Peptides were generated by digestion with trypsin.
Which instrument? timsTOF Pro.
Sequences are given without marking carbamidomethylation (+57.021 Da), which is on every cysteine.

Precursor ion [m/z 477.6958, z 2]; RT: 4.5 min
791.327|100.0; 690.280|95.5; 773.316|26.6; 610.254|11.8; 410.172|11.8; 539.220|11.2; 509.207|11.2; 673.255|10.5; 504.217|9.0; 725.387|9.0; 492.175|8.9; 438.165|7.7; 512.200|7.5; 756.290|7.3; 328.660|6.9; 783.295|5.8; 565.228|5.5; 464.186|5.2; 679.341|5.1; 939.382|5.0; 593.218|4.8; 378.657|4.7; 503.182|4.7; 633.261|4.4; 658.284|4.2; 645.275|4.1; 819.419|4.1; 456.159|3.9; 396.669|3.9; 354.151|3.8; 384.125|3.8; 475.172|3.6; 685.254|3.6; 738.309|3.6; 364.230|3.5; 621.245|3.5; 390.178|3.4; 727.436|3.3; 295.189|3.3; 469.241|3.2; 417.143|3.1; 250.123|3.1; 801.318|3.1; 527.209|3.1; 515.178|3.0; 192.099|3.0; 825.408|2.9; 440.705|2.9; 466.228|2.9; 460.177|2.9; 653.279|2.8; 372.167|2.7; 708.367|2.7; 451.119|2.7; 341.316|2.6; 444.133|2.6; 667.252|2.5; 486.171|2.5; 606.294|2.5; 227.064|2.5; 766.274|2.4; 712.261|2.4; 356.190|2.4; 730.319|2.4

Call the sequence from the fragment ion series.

The 2+ precursor ion, m/z 477.6958, has neutral mass 953.377 Da.

y-ion series, C-terminus onward, starting at 19.018 (water plus a proton):
y ion 390.178: +371.160 = an unresolved gap
y ion 504.217: +114.039 = N
y ion 633.261: +129.044 = E
y ion 690.280: +57.019 = G
y ion 791.327: +101.047 = T
From: last y ion; to: whole peptide (MH+); difference: 163.06 = Y

Partial sequence: YTGEN[371.160].

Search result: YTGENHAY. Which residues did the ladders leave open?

HAY weighs 371.159, for the gap of 371.160.
The peptide's calculated mass is 953.388 Da.

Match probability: 99%
Interpreted peaks: y7 791.327; y6 690.280; b7 773.316; y6-NH3 673.255; y4 504.217; b7-NH3 756.290; y5 633.261; b6-NH3 685.254; y3 390.178; y3-H2O 372.167